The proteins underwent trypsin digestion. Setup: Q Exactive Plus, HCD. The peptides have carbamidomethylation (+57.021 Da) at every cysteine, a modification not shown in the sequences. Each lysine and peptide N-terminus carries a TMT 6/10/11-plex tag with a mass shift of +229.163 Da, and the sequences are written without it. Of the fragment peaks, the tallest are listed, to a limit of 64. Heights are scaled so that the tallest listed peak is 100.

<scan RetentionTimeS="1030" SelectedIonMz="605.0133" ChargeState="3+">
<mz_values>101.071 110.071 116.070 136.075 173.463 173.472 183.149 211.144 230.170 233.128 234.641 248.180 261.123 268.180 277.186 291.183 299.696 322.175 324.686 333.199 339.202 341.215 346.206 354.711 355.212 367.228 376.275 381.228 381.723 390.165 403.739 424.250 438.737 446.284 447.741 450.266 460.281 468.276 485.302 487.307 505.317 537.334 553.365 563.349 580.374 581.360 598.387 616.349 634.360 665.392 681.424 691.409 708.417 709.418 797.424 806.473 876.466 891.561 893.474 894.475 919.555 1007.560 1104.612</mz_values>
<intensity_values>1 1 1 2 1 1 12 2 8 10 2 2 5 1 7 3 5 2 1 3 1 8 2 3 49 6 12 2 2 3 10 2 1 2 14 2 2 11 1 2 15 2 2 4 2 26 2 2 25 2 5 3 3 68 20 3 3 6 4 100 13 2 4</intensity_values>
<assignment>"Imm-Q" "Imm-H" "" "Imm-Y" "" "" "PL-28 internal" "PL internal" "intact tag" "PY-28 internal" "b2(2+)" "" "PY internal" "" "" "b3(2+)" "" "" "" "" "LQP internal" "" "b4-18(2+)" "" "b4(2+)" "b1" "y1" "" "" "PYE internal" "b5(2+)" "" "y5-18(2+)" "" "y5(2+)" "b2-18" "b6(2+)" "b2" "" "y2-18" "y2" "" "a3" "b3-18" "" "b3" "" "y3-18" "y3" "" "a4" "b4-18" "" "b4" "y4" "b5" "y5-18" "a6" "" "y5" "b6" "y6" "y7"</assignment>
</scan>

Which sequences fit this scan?
HTLQPLPYEEK (confident, 99%)

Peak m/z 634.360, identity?
The peak at m/z 634.360 is the ion y3, which here means the last 3 residues (EEK), charge 1+.